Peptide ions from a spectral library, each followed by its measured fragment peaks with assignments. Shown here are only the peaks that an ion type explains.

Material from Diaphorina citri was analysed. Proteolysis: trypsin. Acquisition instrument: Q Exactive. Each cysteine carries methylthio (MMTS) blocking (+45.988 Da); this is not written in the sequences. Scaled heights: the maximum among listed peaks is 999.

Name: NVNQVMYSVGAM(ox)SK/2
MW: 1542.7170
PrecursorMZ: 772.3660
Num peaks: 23
129.10 153 y1-H2O
186.12 999 a2
197.09 99 b2-NH3
214.12 557 b2
234.14 135 y2
243.11 561 NQ internal
328.16 155 b3
342.18 293 VNQ internal
381.18 121 y3
445.24 130 y5-CH4SO
452.22 123 y4
456.22 252 b4
509.24 396 y5
538.26 142 b5-NH3
555.28 125 b5
608.31 214 y6
695.34 340 y7
794.40 178 y8-CH4SO
858.40 294 y8
989.44 605 y9
1024.50 211 y10-CH4SO
1088.51 345 y10
1330.60 214 y12
Confidence: 99%

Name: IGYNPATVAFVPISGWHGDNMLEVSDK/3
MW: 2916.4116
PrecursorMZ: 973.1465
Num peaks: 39
212.10 133 NP internal
221.09 110 GY internal
250.12 103 YN-CO internal
252.13 284 PAT-H2O internal
262.14 94 y2
270.14 193 PAT internal
272.16 124 ATV internal
278.11 340 YN internal
318.18 193 VAF internal
334.18 229 b3
335.13 192 GYN internal
349.17 309 y3
369.21 110 PATV internal
419.23 95 TVAF internal
420.22 102 a4
440.25 148 PATVA internal
448.22 486 b4
528.25 114 b5-NH3
577.28 123 y5
587.32 219 PATVAF internal
599.28 157 b6-NH3
622.78 126 y11²⁺
787.85 158 y14²⁺
892.92 821 y16²⁺
893.42 999 y16²⁺ iso1
935.45 127 y8
942.45 175 y17²⁺
1015.98 171 y18²⁺
1051.50 345 y19²⁺
1052.01 514 y19²⁺ iso1
1107.50 274 y10
1151.57 200 y21²⁺
1235.62 273 b23²⁺
1236.11 535 b23²⁺ iso1
1244.55 196 y11
1319.64 111 b25-H2O²⁺
1574.69 117 y14
1575.69 147 y14 iso1
1784.82 820 y16
Confidence: 98%

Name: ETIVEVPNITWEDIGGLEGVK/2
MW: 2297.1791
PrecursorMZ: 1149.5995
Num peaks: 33
185.17 41 IV-CO internal
187.14 28 TI-CO internal
197.13 36 VP internal
201.12 87 VE-CO internal
211.11 33 VE-H2O internal
212.10 91 PN internal
213.09 133 b2-H2O
213.16 58 IV internal
215.14 60 TI internal
229.12 131 VE internal
231.10 83 b2
325.19 52 PNI internal
326.17 242 b3-H2O
328.19 44 VEV internal
342.20 69 IVE internal
344.18 112 b3
358.16 66 EDI internal
425.24 178 b4-H2O
443.25 177 b4
554.28 212 b5-H2O
572.29 203 b5
653.35 106 b6-H2O
659.38 159 y7
671.37 62 b6
772.46 148 y8
814.42 69 y15²⁺
887.48 116 y9
1016.53 112 y10
1202.60 113 y11
1303.65 162 y12
1627.84 999 y15
1726.91 104 y16
1855.93 85 y17
Confidence: 99%